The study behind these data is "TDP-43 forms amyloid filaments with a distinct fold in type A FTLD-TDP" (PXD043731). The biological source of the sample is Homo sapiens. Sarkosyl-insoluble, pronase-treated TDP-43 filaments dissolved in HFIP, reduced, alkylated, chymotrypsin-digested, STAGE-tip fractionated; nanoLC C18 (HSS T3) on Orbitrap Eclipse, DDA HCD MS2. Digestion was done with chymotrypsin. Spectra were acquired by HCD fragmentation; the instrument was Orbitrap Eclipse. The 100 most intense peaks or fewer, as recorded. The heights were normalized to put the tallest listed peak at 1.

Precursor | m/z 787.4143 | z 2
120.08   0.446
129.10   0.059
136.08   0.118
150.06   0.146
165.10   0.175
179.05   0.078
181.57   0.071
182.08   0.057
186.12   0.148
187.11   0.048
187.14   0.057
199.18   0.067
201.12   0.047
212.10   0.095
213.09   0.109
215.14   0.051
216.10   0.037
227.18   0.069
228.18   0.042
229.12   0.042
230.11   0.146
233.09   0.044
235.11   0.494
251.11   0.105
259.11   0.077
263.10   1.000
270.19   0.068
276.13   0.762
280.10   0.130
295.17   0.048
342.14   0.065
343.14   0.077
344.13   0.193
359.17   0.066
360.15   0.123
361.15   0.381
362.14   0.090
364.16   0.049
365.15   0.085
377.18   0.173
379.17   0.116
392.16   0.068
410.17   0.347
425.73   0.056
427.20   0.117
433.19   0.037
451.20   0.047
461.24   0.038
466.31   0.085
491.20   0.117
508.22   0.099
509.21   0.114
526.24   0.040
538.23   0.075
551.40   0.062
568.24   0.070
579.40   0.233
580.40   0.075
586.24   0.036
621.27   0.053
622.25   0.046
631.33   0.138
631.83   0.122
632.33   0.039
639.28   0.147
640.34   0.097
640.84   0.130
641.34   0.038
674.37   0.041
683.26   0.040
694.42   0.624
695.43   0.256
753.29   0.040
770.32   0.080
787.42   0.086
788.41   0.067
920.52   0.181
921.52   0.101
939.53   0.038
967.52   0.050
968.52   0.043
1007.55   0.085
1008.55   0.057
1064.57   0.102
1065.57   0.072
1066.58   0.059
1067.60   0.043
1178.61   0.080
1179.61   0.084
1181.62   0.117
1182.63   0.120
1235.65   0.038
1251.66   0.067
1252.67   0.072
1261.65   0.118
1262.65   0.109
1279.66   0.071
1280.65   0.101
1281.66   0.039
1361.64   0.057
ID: RLPVIDPESGNTLY
Reliability: near certain
Molecular formula: C70H112N18O23; Mass error: -0.5 ppm; Bond coverage: 10 of 13; Source protein: 5'-AMP-activated protein kinase subunit gamma-1 (PRKAG1, P54619); Residues: 152-165; Organism: Homo sapiens; Neutral mass: 1572.814 Da; Termini: one end was not made by the enzyme; Residues whose order the peaks leave open: R1-L2, P3-V4, P7-E8
Fragment assignments: y1 = 182.08, y2 = 295.17, b2 = 270.19, b4 = 466.31, b5 = 579.40, b6 = 694.42, b8 = 920.52, b9 = 1007.55, b10 = 1064.57, b11 = 1178.61, b12 = 1279.66, b12^2 = 640.34, b12-18 = 1261.65, b12-18^2 = 631.33, a5 = 551.40, a12 = 1251.66, imm. Y = 136.08, b5+i = 580.40, b12-18^2+i = 631.83, b12-18^2+2i = 632.33, b12^2+i = 640.84, b12^2+2i = 641.34, b6+i = 695.43, b8+i = 921.52, b9+i = 1008.55, b10+i = 1065.57, b11+i = 1179.61, a12+i = 1252.67, b12-18+i = 1262.65